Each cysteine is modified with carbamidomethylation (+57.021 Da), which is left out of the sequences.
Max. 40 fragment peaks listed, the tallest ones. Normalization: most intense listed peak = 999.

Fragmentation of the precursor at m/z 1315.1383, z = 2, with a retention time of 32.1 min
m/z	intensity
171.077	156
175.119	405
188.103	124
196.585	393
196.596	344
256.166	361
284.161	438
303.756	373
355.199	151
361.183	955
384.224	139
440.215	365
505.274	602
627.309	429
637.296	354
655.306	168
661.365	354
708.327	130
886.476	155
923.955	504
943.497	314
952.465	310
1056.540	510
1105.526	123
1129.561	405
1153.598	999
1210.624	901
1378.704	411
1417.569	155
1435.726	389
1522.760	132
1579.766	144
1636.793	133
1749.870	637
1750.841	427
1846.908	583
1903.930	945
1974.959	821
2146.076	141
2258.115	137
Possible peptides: no peptide assigned

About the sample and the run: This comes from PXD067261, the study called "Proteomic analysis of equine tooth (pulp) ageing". Sample: Equus caballus. Label-free proteomics of horse cheek tooth dental pulp to characterise protein changes with ageing and dental disease. Teeth came from mature adult, old healthy and diseased (apical infection) horses, with old healthy teeth as age-matched controls for disease. The sample: material: dental pulp of cheek tooth; extract: guanidine hydrochloride extract. Cleavage enzyme: trypsin. Which instrument? Q Exactive HF.